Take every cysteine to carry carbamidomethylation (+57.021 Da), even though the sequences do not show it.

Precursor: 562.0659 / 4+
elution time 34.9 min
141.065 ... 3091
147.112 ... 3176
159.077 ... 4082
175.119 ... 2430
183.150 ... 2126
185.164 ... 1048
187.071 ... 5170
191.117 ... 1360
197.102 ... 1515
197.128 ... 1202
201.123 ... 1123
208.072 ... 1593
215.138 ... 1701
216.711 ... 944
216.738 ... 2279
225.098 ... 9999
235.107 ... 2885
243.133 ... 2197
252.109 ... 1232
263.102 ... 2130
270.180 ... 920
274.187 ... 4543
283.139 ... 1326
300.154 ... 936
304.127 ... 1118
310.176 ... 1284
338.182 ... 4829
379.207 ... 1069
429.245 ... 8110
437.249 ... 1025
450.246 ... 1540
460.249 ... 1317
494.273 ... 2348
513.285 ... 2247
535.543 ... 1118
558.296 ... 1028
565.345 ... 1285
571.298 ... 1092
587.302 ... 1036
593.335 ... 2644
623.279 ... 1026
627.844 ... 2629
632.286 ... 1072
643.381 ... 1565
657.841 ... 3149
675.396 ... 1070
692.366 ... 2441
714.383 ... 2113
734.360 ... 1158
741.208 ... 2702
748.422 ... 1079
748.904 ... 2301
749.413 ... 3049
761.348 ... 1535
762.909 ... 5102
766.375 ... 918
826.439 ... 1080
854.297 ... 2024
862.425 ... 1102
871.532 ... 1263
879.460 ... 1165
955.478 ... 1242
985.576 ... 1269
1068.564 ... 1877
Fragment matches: y1 175.119, y2 274.187, y4 460.249, y12(2+) 657.841, y13(2+) 714.383, y14(2+) 762.909, b2 225.098, b3 338.182, b4 437.249, b5 494.273, b6 593.335, y8-NH3 826.439, a2 197.102, a6 565.345, int LVG 270.180
Best hit: SHLVGVKPIEADRANVVGEVR
Assignment confidence: confident, 99%
Chemical formula: C97H165N31O30; Intensity explained: 33%; Bonds covered: 11 of 20; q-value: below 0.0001; Source protein: Protein transport protein sec16 (SEC16A, F1N6K7); Residues the ladder does not order: S1-H2, E10-V17, G18-E19

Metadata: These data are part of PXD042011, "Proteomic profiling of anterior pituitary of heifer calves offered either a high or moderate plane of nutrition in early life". The sample comes from Bos taurus. Sample conditions: material: anterior pituitary; time: 21 weeks of age. Digestion: trypsin. The peptide ions were fragmented by HCD; the mass spectrometer was Q Exactive HF.